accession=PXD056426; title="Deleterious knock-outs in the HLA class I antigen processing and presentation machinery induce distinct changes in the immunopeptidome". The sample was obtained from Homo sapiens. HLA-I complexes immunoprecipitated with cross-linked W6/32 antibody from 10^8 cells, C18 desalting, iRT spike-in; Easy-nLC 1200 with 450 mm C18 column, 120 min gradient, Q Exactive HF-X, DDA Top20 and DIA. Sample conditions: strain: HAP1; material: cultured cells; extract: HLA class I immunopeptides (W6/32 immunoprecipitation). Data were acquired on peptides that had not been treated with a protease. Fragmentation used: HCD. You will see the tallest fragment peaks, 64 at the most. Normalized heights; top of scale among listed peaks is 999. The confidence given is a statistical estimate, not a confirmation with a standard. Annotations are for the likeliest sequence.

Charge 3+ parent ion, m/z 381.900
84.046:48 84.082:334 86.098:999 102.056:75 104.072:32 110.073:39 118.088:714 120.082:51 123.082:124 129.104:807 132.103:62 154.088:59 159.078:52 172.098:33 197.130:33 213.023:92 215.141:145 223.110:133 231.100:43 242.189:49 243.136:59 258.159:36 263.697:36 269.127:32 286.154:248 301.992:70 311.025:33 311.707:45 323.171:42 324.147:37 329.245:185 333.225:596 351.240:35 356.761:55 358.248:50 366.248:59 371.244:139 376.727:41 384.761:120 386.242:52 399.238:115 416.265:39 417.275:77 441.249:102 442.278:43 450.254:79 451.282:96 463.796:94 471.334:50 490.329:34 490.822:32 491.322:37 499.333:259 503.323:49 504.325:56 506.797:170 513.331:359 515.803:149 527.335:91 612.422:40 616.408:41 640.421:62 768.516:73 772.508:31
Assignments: y_1 +I (132.103); y_7²⁺ (451.282); y_8²⁺ +E (515.803); b_2 +LE (243.136); b_4 +KK (499.333); b_6 +LR (768.516); b_6²⁺ (384.761); b_7²⁺ +D (442.278); b_8²⁺ +E (506.797); a_2 (215.141); a_4 (471.334); int. EKK (386.242); immonium E-H2O (84.046); immonium K-NH3 (84.082); immonium L/I (86.098); immonium E (102.056)
Call: LEKKLRDEI
Certainty: 90%
Not ruled out: LEKREKDLL 10%
Another sequence also explains some of the peaks.
Modifications: none
Theoretical neutral mass: 1142.6659 Da
Explained intensity: 34%
Bond coverage: 6 of 8
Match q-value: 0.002
Taxon: Homo sapiens
Observed mass: 1142.678 Da